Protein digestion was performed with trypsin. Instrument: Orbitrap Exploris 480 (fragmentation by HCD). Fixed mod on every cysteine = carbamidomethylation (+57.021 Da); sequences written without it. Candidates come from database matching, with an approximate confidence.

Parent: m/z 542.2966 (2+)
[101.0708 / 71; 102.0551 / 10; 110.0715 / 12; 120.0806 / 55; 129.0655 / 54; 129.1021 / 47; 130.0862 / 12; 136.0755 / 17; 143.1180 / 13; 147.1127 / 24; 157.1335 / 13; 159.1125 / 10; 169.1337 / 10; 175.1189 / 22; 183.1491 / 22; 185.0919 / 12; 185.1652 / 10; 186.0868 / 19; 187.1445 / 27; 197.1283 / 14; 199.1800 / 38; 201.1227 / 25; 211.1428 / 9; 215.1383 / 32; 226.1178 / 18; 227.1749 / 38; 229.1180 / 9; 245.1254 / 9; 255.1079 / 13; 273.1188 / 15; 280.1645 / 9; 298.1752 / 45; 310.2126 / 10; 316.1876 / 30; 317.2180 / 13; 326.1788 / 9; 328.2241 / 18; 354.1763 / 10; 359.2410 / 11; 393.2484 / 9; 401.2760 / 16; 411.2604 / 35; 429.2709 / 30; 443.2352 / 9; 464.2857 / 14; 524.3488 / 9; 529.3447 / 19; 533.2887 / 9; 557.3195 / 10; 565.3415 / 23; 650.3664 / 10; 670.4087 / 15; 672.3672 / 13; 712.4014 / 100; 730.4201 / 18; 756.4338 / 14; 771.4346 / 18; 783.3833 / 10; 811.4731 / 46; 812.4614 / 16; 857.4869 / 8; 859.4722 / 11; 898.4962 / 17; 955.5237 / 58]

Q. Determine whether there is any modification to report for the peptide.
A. None to report.

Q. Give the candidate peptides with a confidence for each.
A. {"GAGSVFTFGLK": "99%"}

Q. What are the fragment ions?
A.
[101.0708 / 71 [a2]; 102.0551 / 10 [unassigned]; 110.0715 / 12 [unassigned]; 120.0806 / 55 [imm F]; 129.0655 / 54 [b2]; 129.1021 / 47 [y1-H2O]; 130.0862 / 12 [y1-NH3]; 136.0755 / 17 [unassigned]; 143.1180 / 13 [unassigned]; 147.1127 / 24 [y1]; 157.1335 / 13 [unassigned]; 159.1125 / 10 [unassigned]; 169.1337 / 10 [unassigned]; 175.1189 / 22 [unassigned]; 183.1491 / 22 [unassigned]; 185.0919 / 12 [unassigned]; 185.1652 / 10 [unassigned]; 186.0868 / 19 [b3]; 187.1445 / 27 [unassigned]; 197.1283 / 14 [unassigned]; 199.1800 / 38 [unassigned]; 201.1227 / 25 [unassigned]; 211.1428 / 9 [unassigned]; 215.1383 / 32 [unassigned]; 226.1178 / 18 [unassigned]; 227.1749 / 38 [unassigned]; 229.1180 / 9 [unassigned]; 245.1254 / 9 [a4]; 255.1079 / 13 [b4-H2O]; 273.1188 / 15 [b4]; 280.1645 / 9 [unassigned]; 298.1752 / 45 [unassigned]; 310.2126 / 10 [unassigned]; 316.1876 / 30 [unassigned]; 317.2180 / 13 [y3]; 326.1788 / 9 [unassigned]; 328.2241 / 18 [unassigned]; 354.1763 / 10 [b5-H2O]; 359.2410 / 11 [unassigned]; 393.2484 / 9 [unassigned]; 401.2760 / 16 [unassigned]; 411.2604 / 35 [unassigned]; 429.2709 / 30 [unassigned]; 443.2352 / 9 [unassigned]; 464.2857 / 14 [y4]; 524.3488 / 9 [unassigned]; 529.3447 / 19 [unassigned]; 533.2887 / 9 [parent-H2O++]; 557.3195 / 10 [unassigned]; 565.3415 / 23 [unassigned]; 650.3664 / 10 [unassigned]; 670.4087 / 15 [unassigned]; 672.3672 / 13 [unassigned]; 712.4014 / 100 [y6]; 730.4201 / 18 [unassigned]; 756.4338 / 14 [unassigned]; 771.4346 / 18 [unassigned]; 783.3833 / 10 [unassigned]; 811.4731 / 46 [y7]; 812.4614 / 16 [unassigned]; 857.4869 / 8 [unassigned]; 859.4722 / 11 [unassigned]; 898.4962 / 17 [y8]; 955.5237 / 58 [y9]]